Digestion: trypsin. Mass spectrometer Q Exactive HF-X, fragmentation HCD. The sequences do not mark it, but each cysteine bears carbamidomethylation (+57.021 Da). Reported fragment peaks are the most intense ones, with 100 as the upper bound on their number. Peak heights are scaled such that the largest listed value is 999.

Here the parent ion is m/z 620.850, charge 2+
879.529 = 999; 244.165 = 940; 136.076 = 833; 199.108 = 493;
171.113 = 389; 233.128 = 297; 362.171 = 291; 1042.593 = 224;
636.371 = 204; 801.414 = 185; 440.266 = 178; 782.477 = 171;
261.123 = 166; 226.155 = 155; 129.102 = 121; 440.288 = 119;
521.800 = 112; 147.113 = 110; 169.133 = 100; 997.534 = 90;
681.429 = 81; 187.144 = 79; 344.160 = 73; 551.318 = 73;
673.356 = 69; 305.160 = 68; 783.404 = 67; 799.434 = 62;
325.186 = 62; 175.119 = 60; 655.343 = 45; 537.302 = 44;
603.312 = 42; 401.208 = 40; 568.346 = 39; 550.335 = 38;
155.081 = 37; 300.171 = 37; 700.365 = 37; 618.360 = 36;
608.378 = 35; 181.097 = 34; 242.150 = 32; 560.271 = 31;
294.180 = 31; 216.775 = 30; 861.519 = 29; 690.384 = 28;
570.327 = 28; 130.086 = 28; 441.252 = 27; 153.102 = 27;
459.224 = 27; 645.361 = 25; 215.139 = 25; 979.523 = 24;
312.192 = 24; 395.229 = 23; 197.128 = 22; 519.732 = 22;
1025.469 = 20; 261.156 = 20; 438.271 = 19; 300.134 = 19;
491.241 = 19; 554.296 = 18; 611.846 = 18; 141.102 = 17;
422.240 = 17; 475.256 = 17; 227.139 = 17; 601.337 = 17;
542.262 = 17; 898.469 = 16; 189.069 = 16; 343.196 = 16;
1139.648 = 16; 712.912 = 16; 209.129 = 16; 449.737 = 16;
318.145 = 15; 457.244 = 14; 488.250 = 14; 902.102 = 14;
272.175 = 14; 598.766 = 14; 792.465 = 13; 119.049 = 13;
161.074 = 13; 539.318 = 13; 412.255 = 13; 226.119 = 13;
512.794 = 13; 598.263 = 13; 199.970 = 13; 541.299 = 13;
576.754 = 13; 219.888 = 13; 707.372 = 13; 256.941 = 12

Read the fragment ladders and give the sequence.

In neutral form, the 2+ precursor at m/z 620.850 has a mass of 1239.685 Da.

y ladder, starting at 19.018 for water plus a proton, read from the C-terminus:
y1 147.113: +128.095 = K
y2 244.165: +97.052 = P
y4 440.288: +196.123 = possibly P + V (order not shown)
y5 568.346: +128.058 = Q
y6 681.429: +113.083 = L/I
y7 782.477: +101.048 = T
y8 879.529: +97.052 = P
y9 1042.593: +163.064 = Y
y10 1139.648: +97.055 = P
From the end of the y ladder to the whole peptide (MH+): 101.04 = T

Reading from the N-terminal end, the b series starts at a proton (1.007):
b2 199.108: +198.101 = possibly P + T (order not shown)
b3 362.171: +163.063 = Y
b4 459.224: +97.053 = P
b5 560.271: +101.047 = T
b6 673.356: +113.085 = L/I
b7 801.414: +128.058 = Q
b8 898.469: +97.055 = P
b9 997.534: +99.065 = V
(MH+ - H2O) less the final b ion: 225.15 = possibly K + P (order not shown)

Peptide match TPYPTIQPVPK; calc. mass 1239.686 Da. Caveat: nothing in these steps tells L from I.

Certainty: 99%
Assignments: 879.529 y(8)+; 244.165 y(2)+; 136.076 imm Y; 199.108 b(2)+; 171.113 a(2)+; 233.128 internal-PY-CO; 362.171 b(3)+; 1042.593 y(9)+; 636.371 internal-PTIQPV; 801.414 b(7)+; 440.266 y(8)++; 782.477 y(7)+; 261.123 internal-PY; 226.155 y(2)-H2O+; 129.102 y(1)-H2O+; 440.288 y(4)+; 521.800 y(9)++; 147.113 y(1)+; 169.133 internal-PV-CO; 997.534 b(9)+; 681.429 y(6)+; 187.144 internal-TI-CO; 344.160 b(3)-H2O+; 551.318 y(5)-NH3+; 673.356 b(6)+; 783.404 b(7)-H2O+; 325.186 internal-QPV; 655.343 b(6)-H2O+; 537.302 internal-PTIQP; 568.346 y(5)+; 700.365 internal-PYPTIQ; 181.097 b(2)-H2O+; 242.150 internal-IQ; 560.271 b(5)+; 294.180 internal-PVP; 861.519 y(8)-H2O+; 570.327 y(10)++; 130.086 y(1)-NH3+; 459.224 b(4)+; 645.361 a(6)+; 215.139 internal-TI; 979.523 b(9)-H2O+; 312.192 internal-PTI; 197.128 internal-PV; 438.271 internal-IQPV; 611.846 parent-H2O++; 422.240 internal-QPVP; 475.256 internal-YPTI; 227.139 y(2)-NH3+; 542.262 b(5)-H2O+; 898.469 b(8)+; 343.196 internal-TIQ; 1139.648 y(10)+; 226.119 internal-QP; 512.794 y(9)-H2O++